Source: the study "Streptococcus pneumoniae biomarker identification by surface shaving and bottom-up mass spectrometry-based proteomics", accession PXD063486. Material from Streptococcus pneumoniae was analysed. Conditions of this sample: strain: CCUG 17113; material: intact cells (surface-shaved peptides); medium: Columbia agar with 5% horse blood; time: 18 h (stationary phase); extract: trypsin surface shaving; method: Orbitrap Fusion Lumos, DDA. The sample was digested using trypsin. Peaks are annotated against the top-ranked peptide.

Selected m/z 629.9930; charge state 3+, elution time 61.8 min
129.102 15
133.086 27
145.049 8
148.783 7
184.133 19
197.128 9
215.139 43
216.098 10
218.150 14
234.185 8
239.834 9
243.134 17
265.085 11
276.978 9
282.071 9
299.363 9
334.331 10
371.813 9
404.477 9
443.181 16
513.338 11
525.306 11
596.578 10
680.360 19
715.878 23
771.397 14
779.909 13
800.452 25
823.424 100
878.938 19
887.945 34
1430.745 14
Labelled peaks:
- y2 +AK, 218.15
- y7, 800.45
- y12++, 680.36
- y13 +A, 1430.75
- y13++, 715.88
- y14++ +Q, 779.91
- y15++ +S, 823.42
- y16++ +E, 887.95
- b2 +IE, 243.13
- y1-H2O, 129.10
- y14-NH3++, 771.40
- y16-H2O++, 878.94
- a2, 215.14
- int SQ, 216.10
Putative IDs:
  IESQASSQEKPLKEDAK [90%]
Molecular formula: C79H134N22O31
Calculated mass: 1886.9585 Da
Precursor mass error: -0.7 ppm
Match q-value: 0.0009
Order not fixed by the main ion series: S6-K10, P11-D15, A16-K17